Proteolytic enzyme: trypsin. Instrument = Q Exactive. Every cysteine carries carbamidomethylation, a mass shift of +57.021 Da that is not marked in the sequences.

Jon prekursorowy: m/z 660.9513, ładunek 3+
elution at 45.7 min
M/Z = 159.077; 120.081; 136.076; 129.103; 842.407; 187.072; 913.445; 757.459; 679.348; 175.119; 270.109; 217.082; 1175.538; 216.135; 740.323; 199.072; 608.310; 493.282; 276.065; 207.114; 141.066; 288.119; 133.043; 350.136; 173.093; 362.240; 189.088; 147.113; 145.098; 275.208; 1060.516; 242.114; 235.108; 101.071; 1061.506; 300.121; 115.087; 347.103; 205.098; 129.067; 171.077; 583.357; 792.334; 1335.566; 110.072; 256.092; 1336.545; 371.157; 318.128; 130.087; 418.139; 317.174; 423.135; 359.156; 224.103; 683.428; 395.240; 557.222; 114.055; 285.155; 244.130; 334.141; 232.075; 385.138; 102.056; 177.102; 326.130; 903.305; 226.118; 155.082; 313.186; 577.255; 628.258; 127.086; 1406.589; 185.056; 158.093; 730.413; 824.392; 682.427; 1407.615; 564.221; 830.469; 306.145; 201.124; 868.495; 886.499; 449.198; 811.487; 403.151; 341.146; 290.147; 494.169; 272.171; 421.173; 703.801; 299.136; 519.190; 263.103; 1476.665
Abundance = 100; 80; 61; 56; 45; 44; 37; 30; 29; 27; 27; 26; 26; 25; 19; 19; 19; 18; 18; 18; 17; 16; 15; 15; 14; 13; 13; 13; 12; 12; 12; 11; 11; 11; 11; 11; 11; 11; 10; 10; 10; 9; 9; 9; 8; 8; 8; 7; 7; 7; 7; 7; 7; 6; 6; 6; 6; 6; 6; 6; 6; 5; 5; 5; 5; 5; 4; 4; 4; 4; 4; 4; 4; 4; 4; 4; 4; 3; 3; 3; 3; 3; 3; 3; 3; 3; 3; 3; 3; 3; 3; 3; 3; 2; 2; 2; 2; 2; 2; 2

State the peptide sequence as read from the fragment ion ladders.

From precursor m/z 660.9513 and charge 3+, the neutral mass comes to 1979.832 Da.

y series, C-terminal residue first, counted from water plus a proton (19.018):
y1 147.113: +128.095 = K
y2 275.208: +128.095 = K
y3 362.240: +87.032 = S
y4 493.282: +131.042 = M
y5 608.310: +115.028 = D
y6 679.348: +71.038 = A
y7 842.407: +163.059 = Y
y8 913.445: +71.038 = A
y9 1060.516: +147.071 = F
y10 1175.538: +115.022 = D
y11 1335.566: +160.028 = C(+57.02)
y12 1406.589: +71.023 = A
Last y ion to whole peptide (MH+): 574.25 = a gap, not read here

The b series goes from the N-terminus, and its starting value is a proton (1.007):
b? 187.072: +186.065 = a gap, perhaps W, or A + D, or E + G
b? 288.119: +101.047 = T
b? 403.151: +115.032 = D

Between the cleavages of b 403.151 and y 1406.589, by the precursor mass: 172.11 = a gap, not read here

These steps get as far as [186.065]TD[172.11]ACDFAYADMSKK, leaving the gaps open.

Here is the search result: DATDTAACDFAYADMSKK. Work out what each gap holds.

The gap of 186.065 is DA, calculated 186.064.
The gap of 172.11 is TA, calculated 172.085.
Peptide mass: 1979.824 Da (calculated).

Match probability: 99%
Peak assignments:
m/z 147.11: y1
m/z 275.21: y2
m/z 362.24: y3
m/z 493.28: y4
m/z 608.31: y5
m/z 679.35: y6
m/z 842.41: y7
m/z 913.45: y8
m/z 1060.52: y9
m/z 1175.54: y10
m/z 1335.57: y11
m/z 1406.59: y12
m/z 703.80: y12++
m/z 187.07: b2
m/z 288.12: b3
m/z 403.15: b4
m/z 129.10: y1-H2O
m/z 130.09: y1-NH3
m/z 824.39: y7-H2O
m/z 270.11: b3-H2O
m/z 385.14: b4-H2O
m/z 557.22: b6-H2O
m/z 628.26: b7-H2O
m/z 903.31: b9-H2O
m/z 159.08: a2
m/z 145.10: AT-CO internal
m/z 155.08: AT-H2O internal
m/z 173.09: AT internal
m/z 189.09: TD-CO internal
m/z 199.07: TD-H2O internal
m/z 207.11: AY-CO internal
m/z 216.14: SK internal
m/z 217.08: TD internal
m/z 226.12: TAA-H2O internal
m/z 232.08: AC internal
m/z 235.11: AY internal
m/z 244.13: TAA internal
m/z 263.10: DF internal
m/z 276.07: CD internal
m/z 300.12: TDT-H2O internal
m/z 306.15: AYA internal
m/z 318.13: TDT internal
m/z 334.14: DFA internal
m/z 347.10: ACD internal
m/z 350.14: YAD internal
m/z 359.16: DTAA internal
m/z 418.14: AACD internal
m/z 421.17: AYAD internal
m/z 423.14: CDF internal
m/z 494.17: ACDF internal
m/z 120.08: immonium F
m/z 133.04: immonium C(cam)
m/z 136.08: immonium Y